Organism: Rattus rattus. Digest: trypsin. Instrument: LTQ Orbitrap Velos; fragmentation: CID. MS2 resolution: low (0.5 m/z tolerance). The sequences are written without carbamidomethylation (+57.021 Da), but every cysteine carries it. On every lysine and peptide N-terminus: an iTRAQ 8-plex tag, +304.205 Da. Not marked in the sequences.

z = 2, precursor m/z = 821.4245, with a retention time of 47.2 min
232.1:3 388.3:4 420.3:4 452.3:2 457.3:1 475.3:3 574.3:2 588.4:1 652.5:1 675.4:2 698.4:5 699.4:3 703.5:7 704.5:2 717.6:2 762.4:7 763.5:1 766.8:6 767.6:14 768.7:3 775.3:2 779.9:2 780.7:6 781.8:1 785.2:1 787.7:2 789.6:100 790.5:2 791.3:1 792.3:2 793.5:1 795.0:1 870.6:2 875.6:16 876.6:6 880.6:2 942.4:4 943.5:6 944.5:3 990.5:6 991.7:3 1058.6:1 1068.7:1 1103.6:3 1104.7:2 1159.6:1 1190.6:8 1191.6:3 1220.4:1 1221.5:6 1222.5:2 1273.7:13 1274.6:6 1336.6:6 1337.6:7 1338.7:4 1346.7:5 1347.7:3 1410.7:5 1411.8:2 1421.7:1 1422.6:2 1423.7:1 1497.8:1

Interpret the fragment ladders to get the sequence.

The neutral mass calculated from the precursor m/z 821.4245 and charge 2+ is 1640.834 Da.

The y ladder begins at 19.018 (water plus a proton) and is read from the C-terminus:
y2 232.1: +213.1 = a gap consistent with G + R, or N + V
y4 475.3: +243.2 = a gap consistent with D + Q, or E + N, or G + W, or R + S
y5 574.3: +99.0 = V
y6 675.4: +101.1 = T
y7 762.4: +87.0 = S
y8 875.6: +113.2 = L/I
y9 990.5: +114.9 = D
y10 1103.6: +113.1 = L/I
y11 1190.6: +87.0 = S
Step from the final y ion to the whole peptide (MH+): 451.2 = maybe F, or M(+15.99), after taking off the terminal +304.21

In the b series, reading runs from the N-terminus and begins at a proton (1.007):
b1 452.3: +451.3 = maybe F, or M(+15.99), after taking off the terminal +304.21
b(n) 767.6: +315.3 = a gap consistent with E + W
b(n) 880.6: +113.0 = L/I
b(n) 1410.7: +530.1 = an open gap
MH+ less water exceeds the last b ion by 213.1, corresponding to a gap consistent with G + R, or N + V

So far the sequence reads {451.3}SLDLSTV{243.2}{213.1}, with masses in place of the unread parts. Read L as L or I.

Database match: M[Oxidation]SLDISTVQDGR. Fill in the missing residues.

The gap of 451.3 is [iTRAQ8plex]-M[Oxidation], calculated 451.241.
The gap of 243.2 is QD, calculated 243.086.
The gap of 213.1 is GR, calculated 213.123.
The whole peptide comes to 1640.835 Da, against 1640.834 measured.

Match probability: 99%
Fragment ions:
232.1 y2
452.3 b1
475.3 y4
574.3 y5
675.4 y6
762.4 y7
763.5 y7 M+1
767.6 b4
768.7 b4 M+1
875.6 y8
876.6 y8 M+1
880.6 b5
990.5 y9
991.7 y9 M+1
1103.6 y10
1104.7 y10 M+1
1190.6 y11
1191.6 y11 M+1
1410.7 b10
1411.8 b10 M+1